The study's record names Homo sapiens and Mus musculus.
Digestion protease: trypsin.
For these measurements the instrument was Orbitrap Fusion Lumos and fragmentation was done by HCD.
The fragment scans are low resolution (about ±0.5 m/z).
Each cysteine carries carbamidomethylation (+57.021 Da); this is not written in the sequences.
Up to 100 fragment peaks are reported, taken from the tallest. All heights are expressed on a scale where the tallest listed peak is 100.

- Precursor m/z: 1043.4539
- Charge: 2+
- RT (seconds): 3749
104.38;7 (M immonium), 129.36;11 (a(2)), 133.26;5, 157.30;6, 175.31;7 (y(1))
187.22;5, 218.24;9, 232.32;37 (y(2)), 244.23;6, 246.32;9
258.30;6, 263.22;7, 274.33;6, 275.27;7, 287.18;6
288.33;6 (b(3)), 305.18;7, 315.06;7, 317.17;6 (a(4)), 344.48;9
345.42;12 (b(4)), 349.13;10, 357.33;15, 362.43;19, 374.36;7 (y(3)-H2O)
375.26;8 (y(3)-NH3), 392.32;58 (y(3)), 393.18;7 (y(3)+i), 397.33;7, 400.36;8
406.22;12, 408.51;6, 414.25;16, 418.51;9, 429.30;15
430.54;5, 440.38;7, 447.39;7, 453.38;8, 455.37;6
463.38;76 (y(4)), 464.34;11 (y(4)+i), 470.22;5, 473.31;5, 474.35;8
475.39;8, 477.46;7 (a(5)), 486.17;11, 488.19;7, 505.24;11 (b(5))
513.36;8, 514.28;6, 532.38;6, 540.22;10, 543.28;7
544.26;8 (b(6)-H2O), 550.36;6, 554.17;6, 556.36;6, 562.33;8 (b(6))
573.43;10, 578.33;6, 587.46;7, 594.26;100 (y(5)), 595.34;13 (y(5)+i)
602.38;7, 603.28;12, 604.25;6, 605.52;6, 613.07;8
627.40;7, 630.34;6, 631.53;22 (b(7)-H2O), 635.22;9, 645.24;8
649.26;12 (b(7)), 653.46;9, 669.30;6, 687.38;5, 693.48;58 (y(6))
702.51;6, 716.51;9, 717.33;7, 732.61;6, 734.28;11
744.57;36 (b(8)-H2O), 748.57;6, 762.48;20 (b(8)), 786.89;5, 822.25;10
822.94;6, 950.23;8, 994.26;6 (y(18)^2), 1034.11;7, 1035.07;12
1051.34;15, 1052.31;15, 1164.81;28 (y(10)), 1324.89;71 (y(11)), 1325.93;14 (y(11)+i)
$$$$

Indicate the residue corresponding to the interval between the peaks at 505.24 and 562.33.
The match is glycine (G): gap 57.09, residue mass 57.02.

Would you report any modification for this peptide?
None.

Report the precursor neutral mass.
(m/z − 1.00728) × 2 = 2084.893 Da.

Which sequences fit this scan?
VGMGCGSICITQEVMACGR, secure